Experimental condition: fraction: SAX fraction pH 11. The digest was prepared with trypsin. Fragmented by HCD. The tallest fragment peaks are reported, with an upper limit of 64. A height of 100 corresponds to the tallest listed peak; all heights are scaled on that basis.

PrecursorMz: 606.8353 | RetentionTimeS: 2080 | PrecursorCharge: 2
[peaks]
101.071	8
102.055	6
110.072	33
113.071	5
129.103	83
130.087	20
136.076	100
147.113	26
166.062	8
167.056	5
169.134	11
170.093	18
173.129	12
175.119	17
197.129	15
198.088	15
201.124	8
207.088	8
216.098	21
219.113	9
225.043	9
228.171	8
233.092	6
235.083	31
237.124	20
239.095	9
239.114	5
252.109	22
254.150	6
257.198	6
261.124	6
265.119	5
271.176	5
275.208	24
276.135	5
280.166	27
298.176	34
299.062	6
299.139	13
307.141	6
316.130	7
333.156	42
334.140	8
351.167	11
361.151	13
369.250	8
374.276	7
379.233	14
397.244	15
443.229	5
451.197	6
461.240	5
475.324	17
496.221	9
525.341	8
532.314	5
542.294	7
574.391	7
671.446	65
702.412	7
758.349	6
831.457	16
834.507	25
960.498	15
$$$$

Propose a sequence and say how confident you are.
GGTYYPVTVKK (secure, 99%)

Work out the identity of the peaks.
129.103 [y1-H2O], 130.087 [y1-NH3], 136.076 [imm. Y], 147.113 [y1], 198.088 [b3-H2O], 216.098 [b3], 257.198 [y2-H2O], 275.208 [y2], 280.166 [int PVT-H2O], 298.176 [int PVT], 361.151 [b4-H2O], 374.276 [y3], 397.244 [int PVTV], 461.240 [int YPVT], 475.324 [y4], 525.341 [int PVTVK], 574.391 [y5], 671.446 [y6], 834.507 [y7]

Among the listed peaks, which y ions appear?
y1, y2, y3, y4, y5, y6 and y7.